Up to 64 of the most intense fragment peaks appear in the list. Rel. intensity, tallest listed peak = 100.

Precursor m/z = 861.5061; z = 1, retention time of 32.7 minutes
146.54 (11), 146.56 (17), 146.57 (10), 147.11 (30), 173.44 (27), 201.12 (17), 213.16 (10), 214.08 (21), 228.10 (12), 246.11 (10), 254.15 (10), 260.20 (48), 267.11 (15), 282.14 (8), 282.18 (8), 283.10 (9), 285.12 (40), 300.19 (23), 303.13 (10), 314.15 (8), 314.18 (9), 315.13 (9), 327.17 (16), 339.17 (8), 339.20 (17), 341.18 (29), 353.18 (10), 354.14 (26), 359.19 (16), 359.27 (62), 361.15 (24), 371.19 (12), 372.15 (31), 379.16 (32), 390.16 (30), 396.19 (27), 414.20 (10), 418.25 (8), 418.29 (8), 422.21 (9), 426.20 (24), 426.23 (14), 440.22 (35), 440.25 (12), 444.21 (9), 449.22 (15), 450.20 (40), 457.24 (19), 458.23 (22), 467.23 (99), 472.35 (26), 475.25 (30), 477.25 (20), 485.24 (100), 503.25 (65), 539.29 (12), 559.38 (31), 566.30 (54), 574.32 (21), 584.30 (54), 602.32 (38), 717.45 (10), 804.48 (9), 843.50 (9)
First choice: GSSASLVLK
Est. probability: 0.99
Other candidates: none
Elemental formula: C37H68N10O13; Calculated mass: 860.4967 Da; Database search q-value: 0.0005; From protein: Solute carrier family 25 member 3 (SLC25A3, Q00325); Organism: Homo sapiens; Order taken from the database: S3-A4
Peaks accounted for: 485.24 [b6-H2O+], 503.25 [b6+], 359.27 [y3+], 584.30 [b7-H2O+], 260.20 [y2+], 285.12 [b4-H2O+], 602.32 [b7+], 559.38 [y5+], 372.15 [b5-H2O+], 390.16 [b5+], 147.11 [y1+], 475.25 [a6+], 472.35 [y4+], 300.19 [int. SLV], 574.32 [a7+], 359.19 [int. SASL], 228.10 [int. SSA-H2O], 246.11 [int. SSA], 717.45 [y7+], 303.13 [b4+], 804.48 [y8+], 843.50 [prec-H2O+], 282.18 [int. SLV-H2O]

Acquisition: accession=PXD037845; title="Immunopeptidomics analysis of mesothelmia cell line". In terms of species, the sample is from Homo sapiens. Enzyme field: none; sample not digested. Spectra from Orbitrap Fusion.